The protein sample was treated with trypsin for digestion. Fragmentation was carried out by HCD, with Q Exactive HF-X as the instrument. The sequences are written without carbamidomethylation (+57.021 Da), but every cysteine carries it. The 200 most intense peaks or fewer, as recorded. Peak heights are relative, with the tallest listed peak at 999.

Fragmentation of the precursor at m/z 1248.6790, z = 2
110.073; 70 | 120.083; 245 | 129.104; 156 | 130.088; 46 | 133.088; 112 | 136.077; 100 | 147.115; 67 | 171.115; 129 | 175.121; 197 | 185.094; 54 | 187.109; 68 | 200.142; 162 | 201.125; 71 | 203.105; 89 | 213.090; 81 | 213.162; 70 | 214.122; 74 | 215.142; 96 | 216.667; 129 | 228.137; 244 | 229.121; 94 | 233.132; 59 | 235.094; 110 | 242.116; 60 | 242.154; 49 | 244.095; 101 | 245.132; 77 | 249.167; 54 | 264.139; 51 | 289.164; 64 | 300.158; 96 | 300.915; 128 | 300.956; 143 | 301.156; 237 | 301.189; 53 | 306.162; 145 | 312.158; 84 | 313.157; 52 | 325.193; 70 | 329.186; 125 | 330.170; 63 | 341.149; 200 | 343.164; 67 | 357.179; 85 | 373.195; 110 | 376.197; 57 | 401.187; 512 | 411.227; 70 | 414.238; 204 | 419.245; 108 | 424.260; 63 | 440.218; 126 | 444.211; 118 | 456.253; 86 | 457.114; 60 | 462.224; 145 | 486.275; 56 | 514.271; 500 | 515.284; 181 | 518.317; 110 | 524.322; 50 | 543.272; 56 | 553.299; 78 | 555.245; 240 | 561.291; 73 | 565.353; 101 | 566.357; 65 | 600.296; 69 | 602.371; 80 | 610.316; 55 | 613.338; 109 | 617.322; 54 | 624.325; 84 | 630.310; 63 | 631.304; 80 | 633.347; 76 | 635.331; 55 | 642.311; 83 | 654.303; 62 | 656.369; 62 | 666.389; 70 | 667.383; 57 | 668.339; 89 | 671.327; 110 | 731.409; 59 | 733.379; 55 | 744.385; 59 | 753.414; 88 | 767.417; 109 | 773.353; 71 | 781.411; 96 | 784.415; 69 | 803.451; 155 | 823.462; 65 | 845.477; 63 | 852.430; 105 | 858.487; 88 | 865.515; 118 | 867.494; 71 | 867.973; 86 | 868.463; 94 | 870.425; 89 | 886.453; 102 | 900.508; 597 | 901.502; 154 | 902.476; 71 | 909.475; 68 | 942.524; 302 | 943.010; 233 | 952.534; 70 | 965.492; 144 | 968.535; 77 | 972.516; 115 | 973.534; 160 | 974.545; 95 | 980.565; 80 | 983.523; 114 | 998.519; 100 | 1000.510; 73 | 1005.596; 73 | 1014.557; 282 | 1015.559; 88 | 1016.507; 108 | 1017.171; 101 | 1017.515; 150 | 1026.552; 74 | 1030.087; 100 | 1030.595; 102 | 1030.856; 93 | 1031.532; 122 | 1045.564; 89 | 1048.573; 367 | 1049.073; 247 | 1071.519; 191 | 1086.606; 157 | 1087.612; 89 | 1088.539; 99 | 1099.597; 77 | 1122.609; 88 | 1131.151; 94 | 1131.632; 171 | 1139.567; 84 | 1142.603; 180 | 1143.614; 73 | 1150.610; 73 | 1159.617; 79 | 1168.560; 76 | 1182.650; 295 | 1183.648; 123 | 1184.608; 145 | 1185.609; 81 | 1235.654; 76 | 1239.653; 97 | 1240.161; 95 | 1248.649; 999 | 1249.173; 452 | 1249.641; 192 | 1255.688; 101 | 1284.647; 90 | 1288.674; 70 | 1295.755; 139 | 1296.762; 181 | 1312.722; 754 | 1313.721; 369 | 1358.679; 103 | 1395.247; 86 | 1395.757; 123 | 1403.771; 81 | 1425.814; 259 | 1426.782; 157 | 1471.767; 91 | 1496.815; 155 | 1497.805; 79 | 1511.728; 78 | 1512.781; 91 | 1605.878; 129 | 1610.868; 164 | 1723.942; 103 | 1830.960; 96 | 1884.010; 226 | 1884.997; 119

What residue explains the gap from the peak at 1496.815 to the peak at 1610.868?
Gap: 114.053 | Match: asparagine (N) | Residue mass: 114.043

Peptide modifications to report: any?
No, none.

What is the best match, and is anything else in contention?
VAETPSGMLNAIGLQNPGLDVIMR
How sure: probable

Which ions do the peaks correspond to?
175.12 is y1 | 306.16 is y2 | 419.25 is y3 | 518.32 is y4 | 633.35 is y5 | 803.45 is y7 | 900.51 is y8 | 1014.56 is y9 | 1142.60 is y10 | 1255.69 is y11 | 1312.72 is y12 | 1425.81 is y13 | 1496.82 is y14 | 1610.87 is y15 | 1723.94 is y16 | 1048.57 is y20++ | 171.12 is b2 | 300.16 is b3 | 642.31 is b7 | 773.35 is b8 | 886.45 is b9 | 1071.52 is b11 | 1184.61 is b12 | 1239.65 is precursor-H2O++ | 242.12 is int PSG | 242.15 is int AIG | 343.16 is int TPSG | 1015.56 is y9 iso1 | 1049.07 is y20++ iso1 | 1143.61 is y10 iso1 | 1185.61 is b12 iso1 | 1240.16 is precursor-H2O++ iso1 | 1313.72 is y12 iso1 | 1497.81 is y14 iso1

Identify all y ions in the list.
y1, y2, y3, y4, y5, y7, y8, y9, y10, y11, y12, y13, y14, y15, y16 and y20.